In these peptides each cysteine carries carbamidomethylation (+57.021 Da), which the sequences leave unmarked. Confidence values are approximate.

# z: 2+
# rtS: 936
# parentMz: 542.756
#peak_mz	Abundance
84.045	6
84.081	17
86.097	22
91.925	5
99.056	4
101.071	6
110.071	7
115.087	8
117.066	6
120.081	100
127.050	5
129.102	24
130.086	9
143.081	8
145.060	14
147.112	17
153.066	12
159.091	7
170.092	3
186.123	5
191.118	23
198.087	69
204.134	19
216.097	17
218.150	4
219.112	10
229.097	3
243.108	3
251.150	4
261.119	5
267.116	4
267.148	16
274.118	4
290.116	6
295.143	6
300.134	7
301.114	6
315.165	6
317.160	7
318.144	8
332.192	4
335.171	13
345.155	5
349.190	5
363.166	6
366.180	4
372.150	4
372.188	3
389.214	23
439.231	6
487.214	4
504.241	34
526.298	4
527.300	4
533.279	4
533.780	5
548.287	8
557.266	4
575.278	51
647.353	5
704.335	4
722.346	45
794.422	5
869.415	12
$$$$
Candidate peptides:
1. GSAFFADGQGK	0.99
Mods: none | Molecular formula: C48H69N13O16 | Calculated monoisotopic mass: 1083.4985 Da | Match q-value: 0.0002 | Source protein: Aminotransferase, class I (COPRO5265_0556, B5Y814) | Species: Coprothermobacter proteolyticus | Observed mass: 1083.497 Da
Fragment ions:
mz,ion
147.112,y(1)
204.134,y(2)
332.192,y(3)
389.214,y(4)
504.241,y(5)
575.278,y(6)
722.346,y(7)
869.415,y(8)
145.060,b(2)
216.097,b(3)
363.166,b(4)
129.102,y(1)-H2O
130.086,y(1)-NH3
186.123,y(2)-H2O
315.165,y(3)-NH3
372.188,y(4)-NH3
487.214,y(5)-NH3
557.266,y(6)-H2O
704.335,y(7)-H2O
127.050,b(2)-H2O
198.087,b(3)-H2O
345.155,b(4)-H2O
117.066,a(2)
335.171,a(4)
191.118,int AF-CO
219.112,int AF
243.108,int GQG
267.148,int FF-CO
295.143,int FF
301.114,int DGQ
366.180,int AFF
372.150,int ADGQ
84.045,Q-NH3 immonium
84.081,K-NH3 immonium
101.071,Q immonium
120.081,F immonium

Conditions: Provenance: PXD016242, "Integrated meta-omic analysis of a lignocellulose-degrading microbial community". Sample conditions: organism: SEM1b microbial consortium (Ruminiclostridium thermocellum, Coprothermobacter proteolyticus, Methanothermobacter thermautotrophicus and others); material: cells from culture; medium: spruce cellulose medium; time: 13 h. Peptides were produced with trypsin as the protease. Instrument: Q Exactive, HCD.